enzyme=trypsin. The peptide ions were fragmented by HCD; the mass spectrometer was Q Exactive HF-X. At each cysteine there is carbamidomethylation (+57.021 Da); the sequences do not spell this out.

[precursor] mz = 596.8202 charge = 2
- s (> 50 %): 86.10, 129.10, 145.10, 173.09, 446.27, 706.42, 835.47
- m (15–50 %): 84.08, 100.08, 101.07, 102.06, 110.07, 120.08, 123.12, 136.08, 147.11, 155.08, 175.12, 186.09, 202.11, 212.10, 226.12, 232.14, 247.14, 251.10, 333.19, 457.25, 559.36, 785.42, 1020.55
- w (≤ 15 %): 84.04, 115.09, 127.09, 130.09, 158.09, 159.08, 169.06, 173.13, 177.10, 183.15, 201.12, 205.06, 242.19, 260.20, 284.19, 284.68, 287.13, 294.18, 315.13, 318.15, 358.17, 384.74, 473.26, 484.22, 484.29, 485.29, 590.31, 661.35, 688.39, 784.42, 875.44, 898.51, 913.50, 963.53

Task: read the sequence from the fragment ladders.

The precursor, m/z 596.8202 with charge state 2+, has neutral mass 1191.626 Da.

Here is the y series, read from the C-terminus and starting from water plus a proton (19.018):
y1 175.12: +156.10 = R
y2 232.14: +57.02 = G
y3 333.19: +101.05 = T
y4 446.27: +113.08 = L/I
y5 559.36: +113.09 = L/I
y6 706.42: +147.06 = F
y7 835.47: +129.05 = E
y8 963.53: +128.06 = Q
y9 1020.55: +57.02 = G
Whole peptide (MH+) minus the last y ion: 172.08 = a gap (could be A + T, in either order)

Beginning at a proton (1.007), read the b ions from the N-terminus:
b2 173.09: +172.08 = a gap (could be A + T, in either order)
b4 358.17: +185.08 = a gap (could be A + N, or G + Q, in either order)

Result: <gap 172.08>GQEFLLTGR, incomplete where a mass is shown. L stands for leucine or isoleucine, which have the same mass.

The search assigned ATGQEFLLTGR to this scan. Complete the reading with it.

172.08 Da is AT, whose residues add up to 172.085.
The whole peptide comes to 1191.625 Da, against 1191.626 measured.

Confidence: 99%
Peak labels:
- 84.04: imm(E-H2O)
- 86.10: imm(L/I)
- 101.07: imm(Q)
- 102.06: imm(E)
- 120.08: imm(F)
- 145.10: a2
- 155.08: b2-H2O
- 158.09: y1-NH3
- 159.08: internal TG
- 173.09: b2
- 175.12: y1
- 186.09: internal GQ
- 212.10: b3-H2O
- 232.14: y2
- 287.13: internal TGQ
- 315.13: internal GQE
- 333.19: y3
- 358.17: b4
- 446.27: y4
- 473.26: y8-H2O^2+
- 559.36: y5
- 706.42: y6
- 835.47: y7
- 963.53: y8
- 1020.55: y9